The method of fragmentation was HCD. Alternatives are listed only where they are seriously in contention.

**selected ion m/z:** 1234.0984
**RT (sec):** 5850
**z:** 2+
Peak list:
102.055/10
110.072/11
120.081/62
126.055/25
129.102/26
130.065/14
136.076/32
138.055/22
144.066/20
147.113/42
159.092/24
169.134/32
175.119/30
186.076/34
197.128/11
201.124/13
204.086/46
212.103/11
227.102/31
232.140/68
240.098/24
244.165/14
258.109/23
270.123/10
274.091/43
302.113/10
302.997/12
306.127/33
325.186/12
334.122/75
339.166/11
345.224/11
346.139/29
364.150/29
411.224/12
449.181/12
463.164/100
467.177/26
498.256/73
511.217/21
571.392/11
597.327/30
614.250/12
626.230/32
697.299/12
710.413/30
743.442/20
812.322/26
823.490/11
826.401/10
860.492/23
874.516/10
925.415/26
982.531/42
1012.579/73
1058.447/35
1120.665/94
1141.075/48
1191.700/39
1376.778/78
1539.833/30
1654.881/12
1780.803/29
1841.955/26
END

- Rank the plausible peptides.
  - M(+15.99)WEYSTNYGQAPLSLLVSYTK | secure

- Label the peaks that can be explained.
  b3 463.164; y10 1120.665; y13 1376.778; b2 334.122; y4 498.256; y1 147.113; y11 1191.700; a2 306.127; Imm-Y 136.076; b4 626.230; y6 710.413; y14 1539.833; y5 597.327; y1-18 129.102; y17 1841.955; Imm-W 159.092; y3 411.224; y7 823.490; Imm-E 102.055; b2-64 270.123

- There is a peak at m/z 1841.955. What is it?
  m/z 1841.955 is identified as y17, representing the last 17 residues (STNYGQAPLSLLVSYTK), charge 1+.

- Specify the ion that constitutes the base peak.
  Identity of m/z 463.164: b3 - the first 3 residues (MWE), charge 1+.

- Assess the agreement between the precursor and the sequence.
  Calculated m/z: 1234.0961; error: +1.8 ppm.

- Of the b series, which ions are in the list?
  b2, b3 and b4.